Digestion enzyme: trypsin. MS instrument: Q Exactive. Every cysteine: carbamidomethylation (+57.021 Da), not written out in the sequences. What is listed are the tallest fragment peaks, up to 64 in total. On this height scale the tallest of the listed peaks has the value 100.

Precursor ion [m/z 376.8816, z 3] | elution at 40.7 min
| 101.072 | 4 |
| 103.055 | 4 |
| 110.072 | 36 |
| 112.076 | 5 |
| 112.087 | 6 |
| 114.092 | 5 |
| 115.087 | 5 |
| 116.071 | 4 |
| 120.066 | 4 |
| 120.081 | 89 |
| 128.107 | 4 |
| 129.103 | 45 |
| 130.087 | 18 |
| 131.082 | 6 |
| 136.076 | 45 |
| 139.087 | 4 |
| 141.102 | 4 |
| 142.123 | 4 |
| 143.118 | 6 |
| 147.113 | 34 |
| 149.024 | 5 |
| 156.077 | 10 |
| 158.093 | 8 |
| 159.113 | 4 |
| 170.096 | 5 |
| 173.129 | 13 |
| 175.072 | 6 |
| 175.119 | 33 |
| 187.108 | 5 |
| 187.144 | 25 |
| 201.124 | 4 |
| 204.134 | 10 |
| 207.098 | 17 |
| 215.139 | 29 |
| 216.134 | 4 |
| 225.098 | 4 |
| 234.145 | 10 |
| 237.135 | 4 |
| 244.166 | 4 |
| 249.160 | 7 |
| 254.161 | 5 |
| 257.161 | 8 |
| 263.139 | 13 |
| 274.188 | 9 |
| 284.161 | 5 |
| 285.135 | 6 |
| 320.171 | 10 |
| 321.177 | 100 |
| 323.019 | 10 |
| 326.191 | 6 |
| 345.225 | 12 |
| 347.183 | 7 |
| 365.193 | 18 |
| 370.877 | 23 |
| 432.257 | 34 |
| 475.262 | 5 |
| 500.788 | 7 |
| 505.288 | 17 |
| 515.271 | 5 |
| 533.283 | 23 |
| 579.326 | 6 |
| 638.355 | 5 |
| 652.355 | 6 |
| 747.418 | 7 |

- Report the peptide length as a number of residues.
  Residues: 10.

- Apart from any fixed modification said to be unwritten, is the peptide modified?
  Nope.

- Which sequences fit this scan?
  QPRPAFSAVR
P(correct): 99%

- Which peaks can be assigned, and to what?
  120.08: imm. F, 432.26: y(4), 175.12: y(1), 533.28: b(5)-NH3, 370.88: p-H2O³⁺, 365.19: b(3)-NH3, 345.23: y(3), 274.19: y(2), 158.09: y(1)-NH3, 257.16: y(2)-NH3, 747.42: y(7), 500.79: y(9)²⁺, 112.09: imm. R-NH3, 579.33: y(5), 101.07: a(1)

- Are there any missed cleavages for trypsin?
  Count: 0.

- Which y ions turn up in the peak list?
  y1, y2, y3, y4, y5, y7 and y9.

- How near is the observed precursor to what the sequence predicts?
  The error is +2.6 ppm, given a calculated m/z of 376.8806.